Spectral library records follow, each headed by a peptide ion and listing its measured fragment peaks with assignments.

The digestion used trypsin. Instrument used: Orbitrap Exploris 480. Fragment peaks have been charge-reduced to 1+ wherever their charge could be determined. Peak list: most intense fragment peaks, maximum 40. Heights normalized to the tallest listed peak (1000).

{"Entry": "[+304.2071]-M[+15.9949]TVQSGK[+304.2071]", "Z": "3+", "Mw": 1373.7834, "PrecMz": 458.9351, "ions": [[171.076, 98], [173.128, 147], [178.053, 89], [180.631, 245], [210.025, 294], [222.150, 132], [226.163, 140, "y1 2+"], [226.627, 189], [227.081, 211], [230.170, 214], [231.155, 205], [236.147, 153], [254.149, 232], [263.154, 121], [268.146, 197], [271.684, 151], [305.214, 494, "intact tag"], [321.208, 116], [323.224, 323], [348.191, 428], [353.214, 118, "y4-H2O 2+"], [388.250, 194], [388.287, 105], [451.319, 348, "y1"], [452.248, 811, "b1"], [489.298, 331, "b2-CH4SO"], [508.340, 721, "y2"], [509.270, 125], [525.301, 117, "a2"], [531.234, 171], [535.285, 298, "b2-H2O"], [553.296, 1000, "b2"], [560.371, 93], [595.372, 862, "y3"], [606.358, 771], [624.370, 110, "a3"], [652.364, 176, "b3"], [706.404, 311, "y4-NH3"], [723.430, 340, "y4"], [762.472, 331]]}
P(correct): 0.99

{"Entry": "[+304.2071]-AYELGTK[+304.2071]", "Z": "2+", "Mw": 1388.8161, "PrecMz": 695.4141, "ions": [[115.086, 35], [136.075, 71, "imm(Y)"], [159.091, 58], [210.025, 55], [227.080, 180], [230.169, 239], [233.180, 34], [305.213, 120, "intact tag"], [323.223, 34], [348.256, 111, "a1"], [376.251, 206, "b1"], [398.753, 71], [406.260, 55], [407.264, 92], [451.319, 168, "y1"], [453.262, 36], [456.266, 63], [480.316, 46], [482.780, 34], [490.302, 63], [507.309, 67], [508.312, 175], [509.312, 228], [539.314, 118, "b2"], [552.365, 82, "y2"], [609.388, 237, "y3"], [640.360, 55, "a3"], [662.857, 39], [667.398, 315], [668.354, 274, "b3"], [677.382, 82], [722.471, 150, "y4"], [781.440, 157, "b4"], [838.459, 101, "b5"], [851.513, 59, "y5"], [939.505, 53, "b6"], [1014.578, 106, "y6"], [1229.681, 299], [1233.695, 1000], [1389.819, 990, "precursor"]]}
P(correct): 0.99

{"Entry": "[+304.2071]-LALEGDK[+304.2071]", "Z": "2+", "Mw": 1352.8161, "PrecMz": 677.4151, "ions": [[110.071, 29], [136.075, 29], [188.122, 16], [210.024, 18], [227.082, 99], [230.170, 214], [232.176, 40], [305.214, 218, "intact tag"], [317.192, 15], [321.209, 31], [323.224, 40], [348.219, 18], [388.287, 69], [390.303, 124, "a1"], [418.298, 306, "b1"], [451.319, 259, "y1"], [461.338, 18, "a2"], [489.334, 220, "b2"], [566.346, 22, "y2"], [574.426, 24, "a3"], [602.419, 130, "b3"], [623.367, 160, "y3"], [649.407, 24], [703.466, 20, "a4"], [731.460, 139, "b4"], [752.410, 119, "y4"], [780.406, 14], [788.482, 28, "b5"], [865.494, 74, "y5"], [903.508, 132, "b6"], [921.517, 30], [936.531, 140, "y6"], [1049.616, 56], [1122.657, 15], [1124.659, 77], [1176.668, 17], [1179.682, 91], [1193.681, 189], [1197.694, 1000], [1353.819, 752, "precursor"]]}
P(correct): 0.99

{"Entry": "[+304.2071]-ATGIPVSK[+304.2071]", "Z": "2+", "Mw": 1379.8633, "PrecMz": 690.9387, "ions": [[110.071, 110], [230.169, 97], [305.213, 62, "intact tag"], [348.256, 27, "a1"], [376.250, 101, "b1"], [395.228, 23], [430.236, 26], [451.318, 81, "y1"], [465.243, 165], [477.298, 50, "b2"], [483.201, 28], [534.319, 156, "b3"], [538.350, 123, "y2"], [548.371, 186], [579.350, 48], [606.377, 61], [619.408, 146, "y3-H2O"], [647.402, 382, "b4"], [682.433, 23], [705.445, 68], [734.471, 259, "y4"], [735.474, 380], [758.416, 40], [762.465, 91], [844.524, 37], [859.463, 52], [871.529, 24], [899.525, 25], [905.579, 26], [933.512, 44], [1005.623, 57, "y7"], [1014.550, 159], [1030.564, 292], [1097.588, 81], [1115.598, 57], [1151.702, 45], [1207.733, 27], [1221.732, 116], [1225.747, 576], [1381.868, 1000]]}
P(correct): 0.99

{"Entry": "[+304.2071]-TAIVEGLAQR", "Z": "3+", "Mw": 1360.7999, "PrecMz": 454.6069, "ions": [[136.075, 311], [159.091, 76], [175.119, 314, "y1"], [180.101, 119], [187.144, 125], [197.127, 114], [200.102, 74, "AQ internal"], [201.123, 112], [227.076, 131], [230.170, 61], [286.150, 65, "y2-NH3"], [305.214, 162, "intact tag"], [308.160, 59], [323.224, 59], [332.225, 54], [357.187, 62, "y3-NH3"], [366.225, 88], [374.214, 191, "y3"], [406.261, 207, "b1"], [420.240, 532], [449.303, 115, "a2"], [451.319, 239], [459.287, 108, "b2-H2O"], [475.319, 69], [477.298, 1000, "b2"], [544.319, 590, "y5"], [547.281, 62], [555.308, 125], [562.388, 188, "a3"], [583.302, 57], [584.305, 82], [590.382, 943, "b3"], [618.320, 57], [629.391, 68], [647.404, 216], [655.349, 107, "y6-H2O"], [673.361, 654, "y6"], [689.447, 104, "b4"], [731.441, 75], [772.430, 89, "y7"]]}
P(correct): 0.99